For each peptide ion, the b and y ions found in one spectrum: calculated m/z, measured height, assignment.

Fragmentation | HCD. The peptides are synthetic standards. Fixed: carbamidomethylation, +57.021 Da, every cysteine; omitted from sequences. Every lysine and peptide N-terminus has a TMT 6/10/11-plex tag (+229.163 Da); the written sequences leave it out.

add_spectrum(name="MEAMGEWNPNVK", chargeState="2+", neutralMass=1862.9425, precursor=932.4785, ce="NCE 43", productMz=np.array([361.21, 376.28, 475.34, 490.25, 561.29, 589.39, 686.44, 692.33, 749.35, 800.48, 878.39, 1064.47, 1178.52, 1389.61]), h=np.array([50, 64, 23, 100, 72, 11, 57, 35, 37, 6, 61, 7, 14, 2]), assignment=["b1", "y1", "y2", "b2", "b3", "y3", "y4", "b4", "b5", "y5", "b6", "b7", "b8", "b10"])

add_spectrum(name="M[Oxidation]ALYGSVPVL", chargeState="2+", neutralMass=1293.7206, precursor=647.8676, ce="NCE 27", productMz=np.array([132.10, 231.17, 328.22, 427.29, 448.24, 561.33, 724.39, 781.41, 868.44, 967.51]), h=np.array([1, 6, 100, 2, 1, 8, 4, 3, 24, 82]), assignment=["y1", "y2", "y3", "y4", "b2", "b3", "b4", "b5", "b6", "b7"])

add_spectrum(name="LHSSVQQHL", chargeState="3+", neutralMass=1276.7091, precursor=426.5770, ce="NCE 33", productMz=np.array([132.10, 240.66, 269.16, 284.18, 327.69, 343.25, 356.19, 397.22, 441.26, 480.31, 505.29, 525.28, 567.35, 624.35, 654.38, 711.38, 753.45, 798.41, 881.50]), h=np.array([13, 100, 77, 49, 35, 90, 8, 11, 48, 65, 19, 20, 9, 21, 23, 19, 22, 9, 14]), assignment=["y1", "b2(2+)", "y2", "b3(2+)", "b4(2+)", "b1", "y6(2+)", "y3", "b6(2+)", "b2", "b7(2+)", "y4", "b3", "y5", "b4", "y6", "b5", "y7", "b6"])

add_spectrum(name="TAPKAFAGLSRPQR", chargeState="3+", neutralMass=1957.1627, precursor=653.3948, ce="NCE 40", productMz=np.array([175.12, 331.22, 400.23, 402.26, 407.24, 428.79, 464.31, 537.84, 556.33, 573.36, 601.87, 643.36, 658.41, 701.93, 730.44, 778.96, 779.98, 813.47, 814.48, 884.51, 892.53, 1031.57, 1102.61, 1402.85]), h=np.array([100, 86, 61, 72, 4, 23, 30, 37, 6, 21, 34, 7, 20, 28, 9, 41, 22, 21, 38, 29, 83, 10, 7, 9]), assignment=["y1", "b1", "y3", "b2", "y7(2+)", "b4(2+)", "b5(2+)", "b6(2+)", "y4", "b7(2+)", "b8(2+)", "y5", "b9(2+)", "b10(2+)", "y11(2+)", "y12(2+)", "b11(2+)", "y7", "y13(2+)", "y8", "b13(2+)", "y9", "y10", "b10"])

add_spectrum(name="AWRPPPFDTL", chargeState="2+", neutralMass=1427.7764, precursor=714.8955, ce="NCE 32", productMz=np.array([132.10, 233.15, 301.21, 419.25, 467.78, 487.29, 541.31, 592.30, 598.82, 643.39, 649.35, 689.35, 786.40, 1081.61, 1128.58, 1196.64]), h=np.array([1, 5, 9, 3, 3, 3, 6, 2, 100, 17, 11, 7, 19, 1, 5, 3]), assignment=["y1", "y2", "b1", "b5(2+)", "b6(2+)", "b2", "b7(2+)", "y5", "b8(2+)", "b3", "b9(2+)", "y6", "y7", "b7", "y9", "b8"])

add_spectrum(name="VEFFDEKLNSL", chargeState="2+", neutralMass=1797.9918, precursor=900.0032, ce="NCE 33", productMz=np.array([219.13, 329.24, 333.18, 458.28, 605.35, 677.38, 733.92, 752.42, 790.94, 803.52, 834.46, 867.45, 932.56, 996.49, 1047.59, 1194.66, 1341.73, 1353.75, 1470.77]), h=np.array([3, 100, 2, 91, 32, 65, 63, 18, 85, 25, 52, 80, 62, 14, 14, 15, 17, 1, 17]), assignment=["y2", "b1", "y3", "b2", "b3", "b7(2+)", "b8(2+)", "b4", "b9(2+)", "y5", "b10(2+)", "b5", "y6", "b6", "y7", "y8", "y9", "b7", "y10"])

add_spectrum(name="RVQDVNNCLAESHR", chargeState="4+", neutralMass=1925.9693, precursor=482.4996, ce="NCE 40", productMz=np.array([156.59, 175.12, 193.64, 200.11, 243.17, 300.15, 307.20, 312.18, 364.72, 386.27, 399.21, 414.25, 471.27, 485.34, 599.29, 608.31, 613.40, 664.85, 712.37, 728.43, 827.49, 872.40, 941.54, 1055.58]), h=np.array([2, 38, 1, 2, 1, 2, 8, 7, 100, 3, 33, 29, 92, 2, 71, 11, 2, 1, 17, 9, 4, 1, 9, 5]), assignment=["y2(2+)", "y1", "b1(2+)", "y3(2+)", "b2(2+)", "y5(2+)", "b3(2+)", "y2", "b4(2+)", "b1", "y3", "b5(2+)", "b6(2+)", "b2", "y5", "b8(2+)", "b3", "b9(2+)", "y6", "b4", "b5", "y7", "b6", "b7"])

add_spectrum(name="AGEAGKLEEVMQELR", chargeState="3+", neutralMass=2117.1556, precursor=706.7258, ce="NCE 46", productMz=np.array([175.12, 288.20, 301.21, 358.23, 417.25, 486.80, 487.27, 543.34, 545.30, 558.31, 607.86, 615.33, 672.38, 676.34, 721.92, 752.42, 775.41, 780.93, 787.44, 816.45, 851.47, 904.46, 909.49, 972.53, 1033.50, 1146.58, 1214.71, 1343.76]), h=np.array([100, 87, 29, 19, 7, 38, 48, 20, 10, 17, 47, 16, 99, 13, 25, 1, 22, 3, 14, 10, 2, 20, 3, 1, 11, 12, 2, 2]), assignment=["y1", "y2", "b1", "b2", "y3", "b6(2+)", "b3", "b7(2+)", "y4", "b4", "b8(2+)", "b5", "b9(2+)", "y5", "b10(2+)", "y10(2+)", "y6", "y11(2+)", "b11(2+)", "y12(2+)", "b12(2+)", "y7", "y14(2+)", "b14(2+)", "y8", "y9", "b8", "b9"])

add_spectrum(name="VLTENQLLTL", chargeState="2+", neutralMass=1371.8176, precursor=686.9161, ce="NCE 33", productMz=np.array([132.10, 233.15, 329.24, 346.23, 442.32, 543.37, 672.41, 786.46, 914.51, 1027.60, 1140.68]), h=np.array([5, 42, 15, 4, 27, 29, 47, 26, 100, 53, 17]), assignment=["y1", "y2", "b1", "y3", "b2", "b3", "b4", "b5", "b6", "b7", "b8"])

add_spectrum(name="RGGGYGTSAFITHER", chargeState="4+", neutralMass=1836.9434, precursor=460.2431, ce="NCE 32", productMz=np.array([175.12, 221.11, 271.64, 304.16, 328.18, 360.70, 389.21, 401.71, 437.23, 439.74, 441.22, 483.25, 518.77, 531.27, 542.27, 592.31, 648.85, 655.35, 699.37, 802.42, 878.47, 965.50, 1036.54, 1183.61]), h=np.array([12, 8, 11, 8, 5, 1, 4, 3, 1, 9, 23, 49, 100, 1, 69, 49, 3, 25, 2, 8, 1, 2, 10, 2]), assignment=["y1", "y3(2+)", "y4(2+)", "y2", "y5(2+)", "b5(2+)", "b6(2+)", "y6(2+)", "y7(2+)", "b7(2+)", "y3", "b8(2+)", "b9(2+)", "y9(2+)", "y4", "b10(2+)", "b11(2+)", "y5", "b12(2+)", "y6", "b7", "b8", "b9", "b10"])